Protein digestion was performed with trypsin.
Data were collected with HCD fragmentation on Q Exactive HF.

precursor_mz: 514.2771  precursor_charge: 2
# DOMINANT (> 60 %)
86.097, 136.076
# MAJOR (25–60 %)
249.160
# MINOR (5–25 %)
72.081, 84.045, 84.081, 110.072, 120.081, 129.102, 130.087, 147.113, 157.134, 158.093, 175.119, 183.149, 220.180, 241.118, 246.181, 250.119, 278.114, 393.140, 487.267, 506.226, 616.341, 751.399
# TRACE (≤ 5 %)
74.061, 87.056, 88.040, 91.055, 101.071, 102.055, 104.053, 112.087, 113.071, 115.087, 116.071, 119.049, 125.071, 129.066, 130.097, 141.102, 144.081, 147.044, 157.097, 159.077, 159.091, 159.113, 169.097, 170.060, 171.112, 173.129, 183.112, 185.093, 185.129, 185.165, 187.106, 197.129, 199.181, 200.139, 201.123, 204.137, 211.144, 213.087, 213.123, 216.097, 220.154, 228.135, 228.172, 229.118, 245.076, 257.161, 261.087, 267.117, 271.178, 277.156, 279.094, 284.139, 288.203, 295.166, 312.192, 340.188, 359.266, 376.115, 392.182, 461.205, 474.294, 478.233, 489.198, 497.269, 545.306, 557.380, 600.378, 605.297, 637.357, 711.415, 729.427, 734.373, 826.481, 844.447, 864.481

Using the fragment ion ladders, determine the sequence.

For precursor m/z 514.2771 and charge 2+: neutral mass 1026.540 Da.

Stepping through the y ions from the C-terminus, beginning from water plus a proton (19.018):
y1 147.113: +128.095 = K
y2 246.181: +99.068 = V
y3 359.266: +113.085 = L/I
y4 474.294: +115.028 = D
y5 637.357: +163.063 = Y
y6 751.399: +114.042 = N
y7 864.481: +113.082 = L/I
Mass difference, last y ion to MH+: 163.07 = Y

Spectrum assigned to YINYDIVK (calc. 1026.539 Da). Note that the steps do not separate L from I.

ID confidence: 99%
Matched peaks: 72.08 imm V, 84.08 imm K-NH3, 86.10 imm L/I, 87.06 imm N, 88.04 imm D, 129.10 y1-H2O, 130.09 y1-NH3, 136.08 imm Y, 147.11 y1, 200.14 int(IN-CO), 201.12 int(DI-CO), 228.14 int(IN), 228.17 y2-H2O, 229.12 int(DI), 246.18 y2, 249.16 a2, 250.12 int(NY-CO), 277.16 b2, 278.11 int(NY), 359.27 y3, 392.18 int(YDI), 393.14 int(NYD), 474.29 y4, 506.23 int(INYD), 637.36 y5, 734.37 y6-NH3, 751.40 y6, 864.48 y7